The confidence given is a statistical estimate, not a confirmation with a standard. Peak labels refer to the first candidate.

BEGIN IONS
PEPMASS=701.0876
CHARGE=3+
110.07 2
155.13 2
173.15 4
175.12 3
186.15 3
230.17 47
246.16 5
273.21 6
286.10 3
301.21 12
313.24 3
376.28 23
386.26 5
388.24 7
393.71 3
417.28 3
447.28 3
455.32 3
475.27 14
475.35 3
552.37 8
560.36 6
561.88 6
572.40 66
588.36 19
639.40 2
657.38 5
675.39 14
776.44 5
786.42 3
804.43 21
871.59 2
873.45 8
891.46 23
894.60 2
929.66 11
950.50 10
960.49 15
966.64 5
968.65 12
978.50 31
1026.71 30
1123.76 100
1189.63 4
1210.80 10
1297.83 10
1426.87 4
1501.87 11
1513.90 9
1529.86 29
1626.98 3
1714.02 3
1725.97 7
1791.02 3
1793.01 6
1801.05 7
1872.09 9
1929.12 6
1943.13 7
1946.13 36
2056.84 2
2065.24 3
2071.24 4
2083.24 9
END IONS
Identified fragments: 376.28 is y1 +K[TMT6plex], 475.35 is y2 +V, 572.40 is y3 +P, 929.66 is y4 +K[TMT6plex], 1026.71 is y5 +P, 1123.76 is y6 +P, 1210.80 is y7 +S, 1297.83 is y8 +S, 1426.87 is y9 +E, 1513.90 is y10 +S, 1626.98 is y11 +L, 1714.02 is y12 +S, 1801.05 is y13 +S, 301.21 is b1 +[TMT6plex]-A, 388.24 is b2 +S, 475.27 is b3 +S, 588.36 is b4 +L, 675.39 is b5 +S, 804.43 is b6 +E, 891.46 is b7 +S, 978.50 is b8 +S, 1529.86 is b11 +PPK[TMT6plex], 657.38 is b5-H2O, 786.42 is b6-H2O, 873.45 is b7-H2O, 960.49 is b8-H2O, 273.21 is a1, 447.28 is a3, 560.36 is a4, 776.44 is a6, 950.50 is a8, 1501.87 is a11, 455.32 is int(PK[TMT6plex]), 552.37 is int(PPK[TMT6plex]), 639.40 is int(SPPK[TMT6plex]), 230.17 is cleaved tag
Putative IDs:
  [TMT6plex]-ASSLSESSPPK[TMT6plex]PVK[TMT6plex] - confident
Modifications: a TMT 6/10/11-plex tag on the N-terminus, a TMT 6/10/11-plex tag on K11 and a TMT 6/10/11-plex tag on K14 | Monoisotopic mass: 2100.2399 Da | Share of listed intensity explained: 78% | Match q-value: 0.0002 | Protein: LIM domain and actin binding 1 (LIMA1, A0A8C0PHB9) | Precursor neutral mass: 2100.241 Da

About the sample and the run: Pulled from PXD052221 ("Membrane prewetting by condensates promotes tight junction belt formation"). Species of origin: Canis lupus familiaris. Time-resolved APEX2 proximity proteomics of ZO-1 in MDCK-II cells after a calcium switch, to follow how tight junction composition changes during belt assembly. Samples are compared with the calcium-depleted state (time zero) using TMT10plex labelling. Recorded for this sample: strain: MDCK-II. Enzyme used for proteolysis: trypsin. Instrument = Orbitrap Fusion Lumos.